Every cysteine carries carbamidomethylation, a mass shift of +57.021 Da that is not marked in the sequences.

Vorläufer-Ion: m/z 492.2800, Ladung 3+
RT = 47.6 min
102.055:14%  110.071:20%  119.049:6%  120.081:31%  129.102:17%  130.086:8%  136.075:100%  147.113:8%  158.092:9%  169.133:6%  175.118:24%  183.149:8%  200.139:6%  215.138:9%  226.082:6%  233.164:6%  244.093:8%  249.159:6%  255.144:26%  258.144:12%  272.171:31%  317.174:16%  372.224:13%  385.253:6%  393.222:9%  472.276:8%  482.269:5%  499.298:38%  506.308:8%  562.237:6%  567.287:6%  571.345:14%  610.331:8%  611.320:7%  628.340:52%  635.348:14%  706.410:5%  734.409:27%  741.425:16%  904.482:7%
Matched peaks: [(175.118, "y1+"), (272.171, "y2+"), (385.253, "y3+"), (499.298, "y4+"), (628.340, "y5+"), (741.425, "y6+"), (904.482, "y7+"), (258.144, "b2+"), (472.276, "b4+"), (571.345, "b5+"), (734.409, "b6+"), (158.092, "y1-NH3+"), (255.144, "y2-NH3+"), (482.269, "y4-NH3+"), (610.331, "y5-H2O+"), (611.320, "y5-NH3+"), (706.410, "a6+"), (215.138, "int TI"), (226.082, "int EN-H2O"), (244.093, "int EN"), (102.055, "E immonium"), (136.075, "Y immonium")]
Top hit: KETIVYIENIPR
Estimated confidence: 0.99
Mods: none
Chemical formula: C67H111N17O20
Calculated monoisotopic mass: 1473.8191 Da
Cleavages seen: 9 of 11
Measured neutral mass: 1473.818 Da
Order not shown by the fragments: K1-E2, T3-I4

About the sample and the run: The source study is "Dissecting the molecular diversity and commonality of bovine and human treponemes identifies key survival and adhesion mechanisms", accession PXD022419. Experimental condition: material: cell pellet. Digestion of the proteins employed trypsin. Instrument: Q Exactive.